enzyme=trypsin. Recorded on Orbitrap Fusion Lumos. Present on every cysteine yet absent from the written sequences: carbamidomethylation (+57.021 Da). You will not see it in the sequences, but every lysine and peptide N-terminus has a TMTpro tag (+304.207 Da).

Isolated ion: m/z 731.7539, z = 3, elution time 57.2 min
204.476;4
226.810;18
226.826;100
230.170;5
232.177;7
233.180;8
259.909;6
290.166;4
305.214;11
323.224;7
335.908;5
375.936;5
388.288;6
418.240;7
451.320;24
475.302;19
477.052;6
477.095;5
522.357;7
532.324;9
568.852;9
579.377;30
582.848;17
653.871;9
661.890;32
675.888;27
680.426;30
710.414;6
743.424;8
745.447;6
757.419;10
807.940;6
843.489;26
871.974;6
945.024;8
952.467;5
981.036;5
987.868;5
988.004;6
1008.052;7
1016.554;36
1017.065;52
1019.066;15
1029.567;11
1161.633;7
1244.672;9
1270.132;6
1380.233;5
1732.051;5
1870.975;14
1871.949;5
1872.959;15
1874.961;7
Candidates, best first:
1. PKDNTWYTGAK (99%)
Bonds covered: 8 of 10
Observed mass: 2192.240 Da
What each peak is: 305.214 [intact tag]; 451.320 [y1]; 475.302 [b3^2+]; 522.357 [y2]; 532.324 [b4^2+]; 579.377 [y3]; 582.848 [b5^2+]; 675.888 [b6^2+]; 680.426 [y4]; 757.419 [b7^2+]; 807.940 [b8^2+]; 843.489 [y5]; 871.974 [b10^2+]; 1029.567 [y6]